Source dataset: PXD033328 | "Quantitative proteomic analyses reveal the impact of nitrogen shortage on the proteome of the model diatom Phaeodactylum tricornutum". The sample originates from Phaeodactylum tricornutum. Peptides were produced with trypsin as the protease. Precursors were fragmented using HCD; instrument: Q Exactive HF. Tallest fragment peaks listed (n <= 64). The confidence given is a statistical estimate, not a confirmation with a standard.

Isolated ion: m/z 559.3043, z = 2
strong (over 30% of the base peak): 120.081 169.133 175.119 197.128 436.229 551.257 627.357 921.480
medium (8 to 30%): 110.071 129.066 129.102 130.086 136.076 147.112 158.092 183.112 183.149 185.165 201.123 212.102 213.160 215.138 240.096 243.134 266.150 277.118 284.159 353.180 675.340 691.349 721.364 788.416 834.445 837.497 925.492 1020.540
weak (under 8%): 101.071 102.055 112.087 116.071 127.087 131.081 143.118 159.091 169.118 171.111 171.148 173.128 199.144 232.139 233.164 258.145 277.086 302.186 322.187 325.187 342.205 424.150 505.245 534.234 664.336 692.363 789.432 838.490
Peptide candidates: {"PVSLGIN[Deamidated]GFGR": "confident, 99%"}
Mods: deamidation on N7; Molecular formula: C50H80N14O15; Theoretical neutral mass: 1116.5928 Da; Precursor mass error: +1.2 ppm; Matched intensity: 57%; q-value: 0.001; Neutral mass: 1116.594 Da
Matched peaks: [(112.087, "imm. R-17"), (120.081, "imm. F"), (143.118, "internal LG-28"), (158.092, "y1-17"), (169.133, "a2"), (171.111, "internal LG"), (173.128, "internal SL-28"), (175.119, "y1"), (183.112, "internal SL-18"), (197.128, "b2"), (201.123, "internal SL"), (232.139, "y2"), (258.145, "internal SLG"), (266.150, "b3-18"), (284.159, "b3"), (436.229, "y4"), (534.234, "y5-17"), (551.257, "y5"), (664.336, "y6"), (721.364, "y7"), (834.445, "y8"), (921.480, "y9"), (1020.540, "y10")]